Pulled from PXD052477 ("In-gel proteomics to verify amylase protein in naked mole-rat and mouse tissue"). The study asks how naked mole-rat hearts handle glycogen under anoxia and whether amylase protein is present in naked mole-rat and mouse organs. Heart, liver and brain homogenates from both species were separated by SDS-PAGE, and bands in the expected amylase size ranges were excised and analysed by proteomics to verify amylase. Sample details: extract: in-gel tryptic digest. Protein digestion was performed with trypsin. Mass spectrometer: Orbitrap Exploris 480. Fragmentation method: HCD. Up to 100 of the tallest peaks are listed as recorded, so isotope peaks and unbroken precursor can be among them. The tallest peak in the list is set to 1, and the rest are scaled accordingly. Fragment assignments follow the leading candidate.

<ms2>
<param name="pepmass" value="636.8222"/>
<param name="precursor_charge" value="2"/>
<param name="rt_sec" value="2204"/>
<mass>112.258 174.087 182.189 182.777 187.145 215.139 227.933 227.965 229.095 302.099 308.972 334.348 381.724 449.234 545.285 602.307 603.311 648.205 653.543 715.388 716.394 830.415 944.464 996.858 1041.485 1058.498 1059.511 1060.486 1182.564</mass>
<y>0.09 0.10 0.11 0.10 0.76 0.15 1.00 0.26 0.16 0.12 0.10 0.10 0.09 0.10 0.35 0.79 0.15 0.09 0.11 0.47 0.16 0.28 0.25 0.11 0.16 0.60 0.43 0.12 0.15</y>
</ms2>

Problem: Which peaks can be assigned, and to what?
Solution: 187.15 -> a2; 215.14 -> b2; 229.10 -> internal NN; 545.29 -> y4; 602.31 -> y5; 603.31 -> y5 isotope; 715.39 -> y6; 716.39 -> y6 isotope; 830.42 -> y7; 944.46 -> y8; 1041.49 -> y9-NH3; 1058.50 -> y9

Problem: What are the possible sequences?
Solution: TLNNDLGPSWR
Posterior probability: 99%

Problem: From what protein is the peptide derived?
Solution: Atypical kinase COQ8A, mitochondrial (GW7_08598, G5BL23, Heterocephalus glaber), residues 359 to 369 (not unique: other genes encoding it, 2).

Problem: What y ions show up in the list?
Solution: y4, y5, y6, y7, y8 and y9.

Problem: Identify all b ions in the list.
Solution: b2.